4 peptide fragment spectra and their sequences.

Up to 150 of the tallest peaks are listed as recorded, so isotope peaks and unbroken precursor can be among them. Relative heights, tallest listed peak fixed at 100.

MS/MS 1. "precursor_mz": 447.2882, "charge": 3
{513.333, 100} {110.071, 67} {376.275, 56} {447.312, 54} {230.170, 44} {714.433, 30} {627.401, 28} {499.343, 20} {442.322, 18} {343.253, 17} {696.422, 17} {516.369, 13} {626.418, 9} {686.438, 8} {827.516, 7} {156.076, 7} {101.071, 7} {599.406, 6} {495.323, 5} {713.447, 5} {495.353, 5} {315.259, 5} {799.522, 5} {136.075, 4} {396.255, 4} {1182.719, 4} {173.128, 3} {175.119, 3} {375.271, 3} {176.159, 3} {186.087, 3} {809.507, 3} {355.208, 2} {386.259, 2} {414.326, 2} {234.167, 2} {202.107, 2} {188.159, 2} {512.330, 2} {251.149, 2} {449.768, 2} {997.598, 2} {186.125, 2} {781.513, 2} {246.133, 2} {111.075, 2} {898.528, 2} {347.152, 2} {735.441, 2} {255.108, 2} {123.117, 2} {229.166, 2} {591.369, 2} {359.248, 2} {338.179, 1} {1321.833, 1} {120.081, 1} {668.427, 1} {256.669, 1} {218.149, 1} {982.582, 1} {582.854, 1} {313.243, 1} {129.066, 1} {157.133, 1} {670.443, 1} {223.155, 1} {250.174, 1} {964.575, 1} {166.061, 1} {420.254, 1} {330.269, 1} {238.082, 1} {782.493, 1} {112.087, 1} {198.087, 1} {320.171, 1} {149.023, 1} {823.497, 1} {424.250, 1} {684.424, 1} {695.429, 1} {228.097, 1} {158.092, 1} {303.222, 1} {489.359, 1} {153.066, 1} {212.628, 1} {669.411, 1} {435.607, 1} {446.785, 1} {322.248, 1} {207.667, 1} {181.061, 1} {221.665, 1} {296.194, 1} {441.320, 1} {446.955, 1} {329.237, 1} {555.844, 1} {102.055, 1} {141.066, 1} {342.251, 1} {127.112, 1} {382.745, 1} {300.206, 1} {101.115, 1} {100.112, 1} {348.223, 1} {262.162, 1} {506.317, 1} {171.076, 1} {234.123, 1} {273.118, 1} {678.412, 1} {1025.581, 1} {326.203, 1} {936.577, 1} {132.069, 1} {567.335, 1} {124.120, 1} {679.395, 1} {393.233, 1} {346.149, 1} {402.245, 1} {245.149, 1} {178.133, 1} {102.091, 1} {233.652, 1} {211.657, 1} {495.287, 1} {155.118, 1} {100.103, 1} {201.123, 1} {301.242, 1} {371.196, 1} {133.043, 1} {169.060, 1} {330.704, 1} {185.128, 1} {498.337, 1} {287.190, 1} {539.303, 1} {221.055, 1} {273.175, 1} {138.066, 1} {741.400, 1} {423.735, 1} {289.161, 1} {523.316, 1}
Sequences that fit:
1. [TMT6plex]-LVGQSLHK[TMT6plex] (99%)
Formula: C55[13C]8H108N14[15N]2O15; Intensity explained: 71%
Identified fragments:
101.071 imm(Q)
110.071 imm(H)
111.075 imm(H) M+1
158.092 internal GQ-CO
173.128 internal SL-CO
186.087 internal GQ
201.123 internal SL
223.155 internal LH-CO
230.170 cleaved tag
251.149 internal LH
255.108 internal GQS-H2O
273.118 internal GQS
315.259 a1
320.171 internal SLH-H2O
338.179 internal SLH
343.253 b1
348.223 y4-H2O^2
359.248 y1-NH3
376.275 y1
414.326 a2
442.322 b2
449.768 y6^2
495.323 y2-H2O
499.343 b3
513.333 y2
599.406 a4
626.418 y3
627.401 b4
686.438 a5
696.422 b5-H2O
713.447 y4
714.433 b5
799.522 a6
809.507 b6-H2O
823.497 y5-H2O
827.516 b6
898.528 y6
936.577 a7
964.575 b7
997.598 y7

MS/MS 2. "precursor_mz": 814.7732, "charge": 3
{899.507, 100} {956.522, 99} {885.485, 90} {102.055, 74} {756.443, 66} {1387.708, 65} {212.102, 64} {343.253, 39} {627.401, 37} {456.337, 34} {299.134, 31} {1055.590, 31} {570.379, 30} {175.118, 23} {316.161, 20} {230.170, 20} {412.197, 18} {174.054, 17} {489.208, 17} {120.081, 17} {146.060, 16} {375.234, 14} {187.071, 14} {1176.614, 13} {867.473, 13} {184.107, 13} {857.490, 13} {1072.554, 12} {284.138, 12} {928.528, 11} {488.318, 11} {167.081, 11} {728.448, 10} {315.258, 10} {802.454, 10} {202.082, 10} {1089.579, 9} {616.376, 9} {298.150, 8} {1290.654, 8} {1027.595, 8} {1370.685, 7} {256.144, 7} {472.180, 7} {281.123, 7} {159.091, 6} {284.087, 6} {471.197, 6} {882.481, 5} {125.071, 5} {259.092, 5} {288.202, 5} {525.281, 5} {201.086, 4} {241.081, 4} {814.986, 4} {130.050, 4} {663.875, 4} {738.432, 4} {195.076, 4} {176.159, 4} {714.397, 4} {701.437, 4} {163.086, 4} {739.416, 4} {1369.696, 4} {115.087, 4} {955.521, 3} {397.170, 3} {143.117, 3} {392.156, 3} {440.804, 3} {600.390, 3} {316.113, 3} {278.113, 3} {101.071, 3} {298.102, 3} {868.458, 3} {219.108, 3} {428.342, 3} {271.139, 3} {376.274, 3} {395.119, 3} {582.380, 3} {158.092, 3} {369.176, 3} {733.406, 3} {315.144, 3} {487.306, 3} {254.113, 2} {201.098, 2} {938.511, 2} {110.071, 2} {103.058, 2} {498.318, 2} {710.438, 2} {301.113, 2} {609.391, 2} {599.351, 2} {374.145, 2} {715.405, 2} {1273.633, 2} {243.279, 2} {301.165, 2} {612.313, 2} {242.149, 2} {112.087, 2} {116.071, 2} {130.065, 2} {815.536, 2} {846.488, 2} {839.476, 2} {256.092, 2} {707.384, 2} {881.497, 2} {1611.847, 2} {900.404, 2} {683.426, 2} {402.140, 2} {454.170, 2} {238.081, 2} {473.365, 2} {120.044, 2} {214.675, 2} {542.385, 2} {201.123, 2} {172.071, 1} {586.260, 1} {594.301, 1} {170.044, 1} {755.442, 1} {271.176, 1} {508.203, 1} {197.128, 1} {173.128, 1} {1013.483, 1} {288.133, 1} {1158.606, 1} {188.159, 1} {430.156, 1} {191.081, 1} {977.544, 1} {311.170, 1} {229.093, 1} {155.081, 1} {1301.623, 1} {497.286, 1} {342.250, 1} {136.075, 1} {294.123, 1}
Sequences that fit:
1. [TMT6plex]-IINGEEAVPNSW[Trp->Kynurenin]PWQLSLR (90%)
Formula: C108[13C]4H173N28[15N]O32; Intensity explained: 82%; Organism: Nematostella vectensis
Identified fragments:
101.071 imm(Q)
102.055 imm(E)
103.058 imm(E) M+1
112.087 imm(R-NH3)
158.092 y1-NH3
159.091 imm(W)
172.071 internal NG
173.128 internal LS-CO
175.118 y1
184.107 internal PN-CO
187.071 internal GE
197.128 internal VP
201.086 internal EA
201.123 internal LS
202.082 internal NS
212.102 internal PN
230.170 cleaved tag
241.081 internal EE-H2O
242.149 internal QL
256.144 internal PW-CO
259.092 internal EE
271.176 y2-NH3
278.113 internal SW[Trp->Kynurenin]
281.123 internal PNS-H2O
284.138 internal PW
288.133 internal W[Trp->Kynurenin]P
288.202 y2
298.102 internal GEE-H2O
299.134 internal PNS
301.113 internal NGE
311.170 internal VPN
315.144 internal WQ
315.258 a1
316.113 internal GEE
343.253 b1
374.145 internal NSW[Trp->Kynurenin]-H2O
375.234 y3
392.156 internal NSW[Trp->Kynurenin]
412.197 internal PWQ
428.342 a2
430.156 internal NGEE
456.337 b2
488.318 y4
489.208 internal PNSW[Trp->Kynurenin]
525.281 internal PWQL
542.385 a3
570.379 b3
586.260 internal PNSW[Trp->Kynurenin]P
599.351 y5-NH3
609.391 b4-H2O
612.313 internal PWQLS
616.376 y5
627.401 b4
728.448 a5
738.432 b5-H2O
739.416 b5-NH3
756.443 b5
802.454 y6
857.490 a6
867.473 b6-H2O
868.458 b6-NH3
881.497 y7-H2O
882.481 y7-NH3
885.485 b6
899.507 y7
928.528 a7
938.511 b7-H2O
956.522 b7
1027.595 a8
1055.590 b8
1072.554 y8-NH3
1089.579 y8
1158.606 y9-H2O
1176.614 y9
1273.633 y10-NH3
1290.654 y10
1369.696 y11-H2O
1370.685 y11-NH3
1387.708 y11

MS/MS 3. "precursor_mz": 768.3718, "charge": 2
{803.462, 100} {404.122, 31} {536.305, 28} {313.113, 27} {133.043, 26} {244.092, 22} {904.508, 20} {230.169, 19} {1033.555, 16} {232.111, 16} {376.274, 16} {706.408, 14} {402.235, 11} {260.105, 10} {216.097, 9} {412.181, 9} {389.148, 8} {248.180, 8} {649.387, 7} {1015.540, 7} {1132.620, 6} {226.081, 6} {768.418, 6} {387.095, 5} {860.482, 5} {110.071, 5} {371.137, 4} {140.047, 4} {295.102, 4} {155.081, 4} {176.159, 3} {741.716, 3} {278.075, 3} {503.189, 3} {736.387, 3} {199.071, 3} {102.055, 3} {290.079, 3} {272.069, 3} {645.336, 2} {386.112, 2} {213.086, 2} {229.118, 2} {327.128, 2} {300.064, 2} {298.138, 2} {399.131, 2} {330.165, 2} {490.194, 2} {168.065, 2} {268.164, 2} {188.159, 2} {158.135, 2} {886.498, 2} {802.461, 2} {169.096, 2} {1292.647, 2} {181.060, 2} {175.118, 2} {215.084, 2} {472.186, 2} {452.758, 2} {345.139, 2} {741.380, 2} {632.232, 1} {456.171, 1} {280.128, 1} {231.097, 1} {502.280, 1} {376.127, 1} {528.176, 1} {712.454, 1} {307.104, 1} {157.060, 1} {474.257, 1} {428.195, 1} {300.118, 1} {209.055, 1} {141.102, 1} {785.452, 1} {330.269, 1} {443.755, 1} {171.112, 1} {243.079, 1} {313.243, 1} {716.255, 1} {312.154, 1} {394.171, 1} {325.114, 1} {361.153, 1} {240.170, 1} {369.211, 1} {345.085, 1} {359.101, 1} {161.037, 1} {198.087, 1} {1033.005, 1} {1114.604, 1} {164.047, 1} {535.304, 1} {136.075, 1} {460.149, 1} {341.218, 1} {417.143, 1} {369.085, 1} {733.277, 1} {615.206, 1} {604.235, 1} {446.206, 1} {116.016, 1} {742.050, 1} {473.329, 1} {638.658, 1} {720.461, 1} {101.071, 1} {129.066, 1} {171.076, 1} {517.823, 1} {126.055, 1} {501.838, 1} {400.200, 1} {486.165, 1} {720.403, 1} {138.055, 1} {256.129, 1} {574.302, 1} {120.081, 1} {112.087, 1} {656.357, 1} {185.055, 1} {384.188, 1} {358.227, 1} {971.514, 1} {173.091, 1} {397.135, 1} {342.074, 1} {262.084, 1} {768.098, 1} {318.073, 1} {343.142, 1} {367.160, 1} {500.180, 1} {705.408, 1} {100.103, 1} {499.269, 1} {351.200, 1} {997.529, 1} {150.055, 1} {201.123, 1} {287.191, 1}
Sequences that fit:
1. NEC[Carbamidomethyl]VETPGIC[Carbamidomethyl]K[TMT6plex] (99%)
Formula: C60[13C]4H107N16[15N]O22S2; Intensity explained: 72%
Identified fragments:
102.055 imm(E)
133.043 imm(C(cam))
155.081 internal PG
171.112 internal GI
201.123 internal VE-CO
213.086 internal ET-H2O
216.097 a2
226.081 b2-H2O
229.118 internal VE
230.169 cleaved tag
231.097 internal ET
232.111 internal C[Carbamidomethyl]V-CO
244.092 b2
256.129 internal TPG
260.105 internal C[Carbamidomethyl]V
262.084 internal EC[Carbamidomethyl]-CO
268.164 internal PGI
272.069 internal EC[Carbamidomethyl]-H2O
290.079 internal EC[Carbamidomethyl]
312.154 internal VET-H2O
330.165 internal VET
369.211 internal TPGI
371.137 internal EC[Carbamidomethyl]V-H2O
376.127 a3
376.274 y1
386.112 b3-H2O
387.095 b3-NH3
389.148 internal EC[Carbamidomethyl]V
402.235 y5^2
404.122 b3
428.195 internal PGIC[Carbamidomethyl]
443.755 y6-H2O^2
452.758 y6^2
486.165 b4-NH3
490.194 internal C[Carbamidomethyl]VET
503.189 b4
536.305 y2
604.235 a5
615.206 b5-NH3
632.232 b5
649.387 y3
706.408 y4
716.255 b6-NH3
733.277 b6
803.462 y5
886.498 y6-H2O
904.508 y6
1015.540 y7-H2O
1033.555 y7
1114.604 y8-H2O
1132.620 y8
1292.647 y9

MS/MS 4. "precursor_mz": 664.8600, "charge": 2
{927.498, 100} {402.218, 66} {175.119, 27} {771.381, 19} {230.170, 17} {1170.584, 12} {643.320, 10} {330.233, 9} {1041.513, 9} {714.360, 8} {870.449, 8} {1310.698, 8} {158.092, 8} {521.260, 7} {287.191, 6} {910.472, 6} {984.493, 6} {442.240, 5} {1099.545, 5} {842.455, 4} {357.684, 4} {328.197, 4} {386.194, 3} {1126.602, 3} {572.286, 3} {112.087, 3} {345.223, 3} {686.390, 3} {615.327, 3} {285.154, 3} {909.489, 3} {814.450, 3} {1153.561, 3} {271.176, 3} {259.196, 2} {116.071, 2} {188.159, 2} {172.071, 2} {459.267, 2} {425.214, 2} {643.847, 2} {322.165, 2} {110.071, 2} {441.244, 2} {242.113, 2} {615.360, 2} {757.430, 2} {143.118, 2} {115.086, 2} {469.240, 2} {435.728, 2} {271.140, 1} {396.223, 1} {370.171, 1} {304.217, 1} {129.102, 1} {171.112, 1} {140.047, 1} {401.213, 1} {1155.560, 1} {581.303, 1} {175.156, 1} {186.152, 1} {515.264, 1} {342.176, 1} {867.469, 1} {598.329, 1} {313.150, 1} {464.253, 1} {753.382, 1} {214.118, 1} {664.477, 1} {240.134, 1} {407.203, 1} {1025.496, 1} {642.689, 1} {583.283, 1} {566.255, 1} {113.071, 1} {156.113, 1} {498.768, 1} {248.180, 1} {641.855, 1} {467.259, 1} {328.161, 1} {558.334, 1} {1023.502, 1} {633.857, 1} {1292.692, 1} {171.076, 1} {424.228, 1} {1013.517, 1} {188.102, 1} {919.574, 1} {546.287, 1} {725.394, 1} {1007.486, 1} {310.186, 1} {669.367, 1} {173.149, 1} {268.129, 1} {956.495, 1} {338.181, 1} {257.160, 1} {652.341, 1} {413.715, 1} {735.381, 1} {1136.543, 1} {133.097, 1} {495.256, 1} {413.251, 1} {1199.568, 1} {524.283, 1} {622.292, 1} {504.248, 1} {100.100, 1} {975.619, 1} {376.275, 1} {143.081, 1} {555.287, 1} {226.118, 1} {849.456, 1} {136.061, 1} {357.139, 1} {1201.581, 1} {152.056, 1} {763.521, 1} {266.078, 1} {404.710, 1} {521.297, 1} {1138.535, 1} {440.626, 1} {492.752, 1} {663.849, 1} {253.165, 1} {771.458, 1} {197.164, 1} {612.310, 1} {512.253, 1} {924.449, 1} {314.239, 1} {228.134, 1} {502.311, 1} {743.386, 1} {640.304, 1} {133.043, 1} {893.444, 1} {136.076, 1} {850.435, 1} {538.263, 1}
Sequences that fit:
1. [TMT6plex]-GDP[Oxidation]GAAGVNGLR (90%)
Formula: C52[13C]4H94N17[15N]O19; Intensity explained: 75%; Organism: Nematostella vectensis
Identified fragments:
112.087 imm(R-NH3)
115.086 internal AA-CO
143.081 internal AA
143.118 internal GL-CO
158.092 y1-NH3
171.076 internal P[Oxidation]G
171.112 internal GL
172.071 internal NG
175.119 y1
214.118 internal VN
228.134 internal AGV
230.170 cleaved tag
242.113 internal P[Oxidation]GA
259.196 a1
271.140 internal GVN
271.176 y2-NH3
285.154 internal NGL
287.191 b1
313.150 internal P[Oxidation]GAA
328.161 internal GVNG
328.197 y3-NH3
342.176 internal AGVN
345.223 y3
357.139 internal DP[Oxidation]GA
370.171 internal P[Oxidation]GAAG
402.218 b2
442.240 y4-NH3
459.267 y4
464.253 y10^2
469.240 internal P[Oxidation]GAAGV
515.264 b3
558.334 y5
572.286 b4
598.329 y6-NH3
615.327 a5
615.360 y6
643.320 b5
669.367 y7-NH3
686.390 y7
714.360 b6
743.386 a7
757.430 y8
771.381 b7
814.450 y9
842.455 a8
870.449 b8
910.472 y10-NH3
927.498 y10
956.495 a9
984.493 b9
1013.517 a10
1023.502 b10-H2O
1025.496 y11-NH3
1041.513 b10

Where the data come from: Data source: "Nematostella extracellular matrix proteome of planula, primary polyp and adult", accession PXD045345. The analysed material came from Nematostella vectensis. The study defines the extracellular matrix proteome (matrisome) of the sea anemone Nematostella vectensis and how it changes across life stages. Decellularized mesoglea from planula larvae (3 dpf), primary polyps (10 dpf) and adults was analysed in biological triplicates by TMT9plex quantitative proteomics with high pH fractionation. Proteolytic enzyme: trypsin. Measured on Q Exactive.